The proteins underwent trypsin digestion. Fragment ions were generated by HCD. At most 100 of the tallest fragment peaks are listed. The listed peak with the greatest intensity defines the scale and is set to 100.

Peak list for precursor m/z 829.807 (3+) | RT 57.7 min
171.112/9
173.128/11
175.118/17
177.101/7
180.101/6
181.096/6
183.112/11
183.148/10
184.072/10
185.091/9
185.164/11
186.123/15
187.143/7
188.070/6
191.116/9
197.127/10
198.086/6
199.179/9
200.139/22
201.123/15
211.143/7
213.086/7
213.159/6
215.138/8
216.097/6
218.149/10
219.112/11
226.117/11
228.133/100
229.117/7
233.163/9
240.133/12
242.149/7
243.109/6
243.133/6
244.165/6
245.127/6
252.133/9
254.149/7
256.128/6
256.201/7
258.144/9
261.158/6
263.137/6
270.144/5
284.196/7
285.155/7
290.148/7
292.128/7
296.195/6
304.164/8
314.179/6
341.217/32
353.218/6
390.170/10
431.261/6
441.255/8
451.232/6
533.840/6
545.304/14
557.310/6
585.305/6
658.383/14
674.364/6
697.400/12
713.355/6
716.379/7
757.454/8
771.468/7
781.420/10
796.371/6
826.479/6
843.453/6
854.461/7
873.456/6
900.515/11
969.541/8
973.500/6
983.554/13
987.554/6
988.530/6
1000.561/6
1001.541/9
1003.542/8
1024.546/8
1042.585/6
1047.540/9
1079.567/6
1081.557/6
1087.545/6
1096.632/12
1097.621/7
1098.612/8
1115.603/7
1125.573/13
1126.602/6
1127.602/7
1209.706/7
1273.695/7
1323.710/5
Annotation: 218.149 = y2 | 431.261 = y4 | 658.383 = y6 | 771.468 = y7 | 900.515 = y8 | 1047.540 = y9 | 1273.695 = y11 | 1000.561 = y20^2 | 171.112 = b1 | 228.133 = b2 | 341.217 = b3 | 545.304 = b5 | 1115.603 = b12 | 201.123 = y2-NH3 | 1096.632 = y10-CH4SO | 1209.706 = y11-CH4SO | 1097.621 = b12-H2O | 1126.602 = b22-H2O^2 | 200.139 = a2 | 243.109 = internal GGAG | 285.155 = internal NVA | 390.170 = internal IM(+15.99)E
Peptide: (+57.02)-IGLFGGAGVGKTVLIM(+15.99)ELINNVAK - fairly high
Mods: carbamidomethylation on the N-terminus and oxidation on M16
Theoretical neutral mass: 2486.3931 Da
Intensity explained: 35%
Bond coverage: 13 of 23
Residues the ladder does not order: G6-T12, I19-N20, N21-V22, A23-K24